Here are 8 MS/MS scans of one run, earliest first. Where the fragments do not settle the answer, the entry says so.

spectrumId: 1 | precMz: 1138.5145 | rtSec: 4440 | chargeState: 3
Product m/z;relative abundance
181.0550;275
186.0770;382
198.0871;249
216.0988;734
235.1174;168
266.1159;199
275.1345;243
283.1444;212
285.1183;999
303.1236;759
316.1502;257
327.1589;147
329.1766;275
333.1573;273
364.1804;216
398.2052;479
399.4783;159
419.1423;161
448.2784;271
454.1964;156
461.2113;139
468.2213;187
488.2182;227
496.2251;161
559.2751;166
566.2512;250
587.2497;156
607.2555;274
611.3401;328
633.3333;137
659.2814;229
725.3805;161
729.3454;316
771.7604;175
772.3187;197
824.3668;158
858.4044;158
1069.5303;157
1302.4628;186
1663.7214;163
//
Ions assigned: 198.0871 b2-H2O; 216.0988 b2; 275.1345 a3; 285.1183 b3-H2O; 316.1502 internal ISD; 333.1573 internal GQF; 398.2052 b4-H2O; 419.1423 internal SDDT; 448.2784 y4; 461.2113 internal QGQF; 611.3401 y5; 725.3805 y6; 729.3454 b7; 858.4044 b8-H2O
Peptide call: SQSIQGQFYYISDDTPHQSYDDLNYTLSK
Confidence: toss-up
Runners-up: none found

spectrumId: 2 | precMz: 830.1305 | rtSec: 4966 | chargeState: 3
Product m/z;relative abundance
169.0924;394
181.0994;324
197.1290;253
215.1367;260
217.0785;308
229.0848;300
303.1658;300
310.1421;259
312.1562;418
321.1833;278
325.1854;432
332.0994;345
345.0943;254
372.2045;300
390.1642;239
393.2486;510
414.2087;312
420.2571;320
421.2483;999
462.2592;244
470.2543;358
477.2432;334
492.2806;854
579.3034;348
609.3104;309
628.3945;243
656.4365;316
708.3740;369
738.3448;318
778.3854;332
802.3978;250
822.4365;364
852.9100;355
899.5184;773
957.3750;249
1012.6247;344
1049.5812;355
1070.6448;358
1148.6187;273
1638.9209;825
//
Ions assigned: 197.1290 b2-H2O; 215.1367 b2; 325.1854 b3-H2O; 393.2486 y7 2+; 656.4365 y6; 899.5184 y9; 1012.6247 y10; 1148.6187 b23-H2O 2+
Peptide call: LTQAAVETHLQNLGLGGELILAAR
Confidence: toss-up
Runners-up: none found

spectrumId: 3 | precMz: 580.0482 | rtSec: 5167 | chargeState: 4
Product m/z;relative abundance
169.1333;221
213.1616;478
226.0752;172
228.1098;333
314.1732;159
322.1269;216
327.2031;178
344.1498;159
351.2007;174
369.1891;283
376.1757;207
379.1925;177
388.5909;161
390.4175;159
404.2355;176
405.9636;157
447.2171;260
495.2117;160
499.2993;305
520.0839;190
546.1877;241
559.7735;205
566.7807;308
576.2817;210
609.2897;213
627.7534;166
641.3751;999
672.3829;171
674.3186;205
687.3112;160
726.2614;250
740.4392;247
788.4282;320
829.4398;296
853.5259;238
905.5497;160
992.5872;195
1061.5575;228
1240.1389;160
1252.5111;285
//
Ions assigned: 499.2993 y4; 641.3751 y6; 672.3829 y12 2+; 740.4392 y7; 853.5259 y8; 1252.5111 b11
Peptide call: TGSEIHSDFYDIVLVAAPLNR
Confidence: very likely
Runners-up: none found
Chemical formula: C104H161N27O33 | Mass error: -4.9 ppm | Taxon: Rattus norvegicus | Order taken from the database: T1-F9, Y10-D11, I12-V13, P18-R21

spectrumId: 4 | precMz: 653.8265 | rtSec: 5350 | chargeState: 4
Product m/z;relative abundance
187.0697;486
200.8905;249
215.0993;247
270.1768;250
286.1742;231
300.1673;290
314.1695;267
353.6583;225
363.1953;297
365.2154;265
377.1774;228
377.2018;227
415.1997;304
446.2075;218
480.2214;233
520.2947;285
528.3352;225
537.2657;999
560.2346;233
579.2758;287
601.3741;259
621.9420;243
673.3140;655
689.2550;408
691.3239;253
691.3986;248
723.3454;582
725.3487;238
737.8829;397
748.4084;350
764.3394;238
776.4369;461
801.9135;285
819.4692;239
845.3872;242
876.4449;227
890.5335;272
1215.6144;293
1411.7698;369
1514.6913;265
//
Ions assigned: 187.0697 b2; 286.1742 internal LAT; 314.1695 internal ELA; 353.6583 y6-NH3 2+; 365.2154 y3; 537.2657 y5; 560.2346 b5-H2O; 673.3140 b6-H2O; 691.3239 b6; 723.3454 y6; 737.8829 y14 2+; 801.9135 y15 2+; 845.3872 b8-H2O; 1215.6144 y12
Peptide call: EGVYELATFQMKPGGPALWGDAFK
Confidence: very likely
Runners-up: none found
Chemical formula: C122H178N28O34S | Mass error: -0.5 ppm | Order taken from the database: E1-G2, V3-L6, A7-F9, M11-K12, P13-L18, G20-D21, A22-K24

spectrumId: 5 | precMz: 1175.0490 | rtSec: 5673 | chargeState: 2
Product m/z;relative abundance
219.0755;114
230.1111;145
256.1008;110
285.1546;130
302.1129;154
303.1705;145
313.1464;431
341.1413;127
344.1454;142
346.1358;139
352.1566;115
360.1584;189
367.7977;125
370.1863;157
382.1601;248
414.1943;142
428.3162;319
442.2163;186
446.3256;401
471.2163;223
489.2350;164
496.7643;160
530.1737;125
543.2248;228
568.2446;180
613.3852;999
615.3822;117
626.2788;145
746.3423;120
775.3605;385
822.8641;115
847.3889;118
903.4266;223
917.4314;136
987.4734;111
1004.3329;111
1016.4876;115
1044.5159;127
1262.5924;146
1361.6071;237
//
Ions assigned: 230.1111 b3; 313.1464 b4-H2O; 360.1584 internal DMI; 471.2163 internal IQND; 746.3423 b7; 775.3605 y7; 903.4266 y8; 1016.4876 y9; 1262.5924 y11
Peptide call: AGTTWTQEIVDMIQNDGDVQK
Confidence: very likely
Runners-up: none found
Chemical formula: C99H157N27O37S | Mass error: -5.1 ppm | Order taken from the database: A1-T3, T4-Q7, E8-V10, D11-M12, N15-K21

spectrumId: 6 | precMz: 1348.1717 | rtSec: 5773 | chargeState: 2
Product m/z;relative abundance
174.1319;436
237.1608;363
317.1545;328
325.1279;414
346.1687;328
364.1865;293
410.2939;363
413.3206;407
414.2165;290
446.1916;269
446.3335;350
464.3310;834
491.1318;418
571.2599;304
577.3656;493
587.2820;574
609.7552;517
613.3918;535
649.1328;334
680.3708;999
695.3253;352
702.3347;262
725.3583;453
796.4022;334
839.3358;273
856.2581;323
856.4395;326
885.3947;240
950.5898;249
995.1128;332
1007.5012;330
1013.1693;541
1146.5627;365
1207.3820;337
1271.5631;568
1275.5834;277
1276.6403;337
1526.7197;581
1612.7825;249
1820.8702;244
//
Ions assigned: 680.3708 b7; 702.3347 y6; 1271.5631 y10; 1526.7197 y13
Peptide call: ASLLASHGFATLALAYWGYDDLPSR
Confidence: toss-up
Runners-up: none found

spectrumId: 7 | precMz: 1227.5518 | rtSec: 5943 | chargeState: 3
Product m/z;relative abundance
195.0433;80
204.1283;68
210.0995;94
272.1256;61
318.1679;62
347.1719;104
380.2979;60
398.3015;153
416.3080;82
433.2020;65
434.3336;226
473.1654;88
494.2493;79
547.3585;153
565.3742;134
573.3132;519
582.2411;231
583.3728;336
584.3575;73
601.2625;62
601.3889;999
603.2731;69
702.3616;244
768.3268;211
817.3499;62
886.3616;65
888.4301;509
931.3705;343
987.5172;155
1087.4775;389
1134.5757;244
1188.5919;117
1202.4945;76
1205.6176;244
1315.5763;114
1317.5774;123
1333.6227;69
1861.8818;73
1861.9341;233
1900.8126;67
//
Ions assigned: 433.2020 b5-H2O; 494.2493 y8 2+; 573.3132 y5; 582.2411 b6; 702.3616 y6; 768.3268 b7; 888.4301 y7; 931.3705 b8; 987.5172 y8; 1087.4775 b10; 1134.5757 y9; 1188.5919 y10-NH3; 1202.4945 b11; 1205.6176 y10; 1315.5763 b12; 1900.8126 b17
Peptide call: HAQGGMWYGVDINNEDIADNFQAFVWEPAMVR
Confidence: very likely
Runners-up: none found
Chemical formula: C165H234N44O49S2 | Mass error: -7.5 ppm | Taxon: Rattus norvegicus | Order taken from the database: H1-M6, G9-V10, N13-I17, A18-Q22, P28-R32

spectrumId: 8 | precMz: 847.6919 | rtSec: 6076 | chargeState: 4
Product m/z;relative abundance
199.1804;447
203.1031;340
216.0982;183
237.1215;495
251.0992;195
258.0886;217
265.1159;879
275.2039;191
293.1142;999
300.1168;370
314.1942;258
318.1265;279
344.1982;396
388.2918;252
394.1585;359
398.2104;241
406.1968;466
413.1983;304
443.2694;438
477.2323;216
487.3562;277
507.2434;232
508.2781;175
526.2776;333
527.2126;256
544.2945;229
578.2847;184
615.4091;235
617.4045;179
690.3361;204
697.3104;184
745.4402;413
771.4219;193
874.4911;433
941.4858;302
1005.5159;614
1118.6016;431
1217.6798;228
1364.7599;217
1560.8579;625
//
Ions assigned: 199.1804 a2; 275.2039 y2; 300.1168 internal TES-H2O; 318.1265 internal TES; 344.1982 internal VLM; 388.2918 y3; 394.1585 internal TYE; 406.1968 internal YEI; 477.2323 internal YEIA; 487.3562 y4; 507.2434 internal TYEI; 526.2776 b5-H2O; 544.2945 b5; 745.4402 y6; 771.4219 b7; 874.4911 y7; 941.4858 b9-H2O; 1005.5159 y8; 1118.6016 y9; 1217.6798 y10; 1364.7599 y11; 1560.8579 y13
Peptide call: IITESLNTSQYTYEIAPVFVLMEEEVLKK
Confidence: very likely
Runners-up: none found
Chemical formula: C155H247N33O49S | Mass error: -5.5 ppm | Taxon: Rattus norvegicus | Order taken from the database: I1-S5, L6-N7, T8-A16, P17-V18

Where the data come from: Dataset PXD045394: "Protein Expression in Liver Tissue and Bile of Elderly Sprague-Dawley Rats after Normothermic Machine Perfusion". Organism: Rattus norvegicus. Protein cleavage by trypsin. The peptides were measured on impact II.